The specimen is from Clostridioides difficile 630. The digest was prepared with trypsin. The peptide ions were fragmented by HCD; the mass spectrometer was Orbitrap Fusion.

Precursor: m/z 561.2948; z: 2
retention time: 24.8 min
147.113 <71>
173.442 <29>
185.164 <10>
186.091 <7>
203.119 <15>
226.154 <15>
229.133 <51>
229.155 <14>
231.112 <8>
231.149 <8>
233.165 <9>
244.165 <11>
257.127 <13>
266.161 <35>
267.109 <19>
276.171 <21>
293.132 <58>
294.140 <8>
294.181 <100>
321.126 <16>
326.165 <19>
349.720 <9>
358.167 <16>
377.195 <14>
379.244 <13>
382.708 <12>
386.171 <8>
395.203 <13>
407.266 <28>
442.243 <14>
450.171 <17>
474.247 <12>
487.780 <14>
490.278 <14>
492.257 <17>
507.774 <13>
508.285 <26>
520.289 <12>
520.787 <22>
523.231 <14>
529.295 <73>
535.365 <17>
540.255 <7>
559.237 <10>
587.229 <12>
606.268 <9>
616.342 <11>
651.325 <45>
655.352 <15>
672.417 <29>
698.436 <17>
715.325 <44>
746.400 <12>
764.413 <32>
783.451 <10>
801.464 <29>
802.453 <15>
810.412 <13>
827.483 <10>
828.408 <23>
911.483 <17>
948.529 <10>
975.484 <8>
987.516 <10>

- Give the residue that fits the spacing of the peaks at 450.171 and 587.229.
  Observed 137.058, residue mass 137.059, matched to histidine (H).

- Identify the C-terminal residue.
  Lysine, K.

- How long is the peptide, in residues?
  Number of residues: 8.

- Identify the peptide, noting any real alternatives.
  1) (+42.01)-MFEHKIFK (99%)

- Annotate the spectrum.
  147.11 (y1) | 276.17 (y2-H2O) | 293.13 (a2) | 294.18 (y2) | 321.13 (b2) | 358.17 (b5++) | 377.20 (internal-EHK-H2O) | 379.24 (internal-HKI) | 395.20 (internal-EHK) | 407.27 (y3) | 450.17 (b3) | 508.29 (internal-EHKI) | 535.37 (y4) | 559.24 (a4) | 587.23 (b4) | 672.42 (y5) | 715.33 (b5) | 783.45 (y6-H2O) | 801.46 (y6) | 828.41 (b6) | 948.53 (y7) | 975.48 (b7)

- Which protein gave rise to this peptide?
  Polyribonucleotide nucleotidyltransferase (pnp, Q18BI4), residues 1 to 8.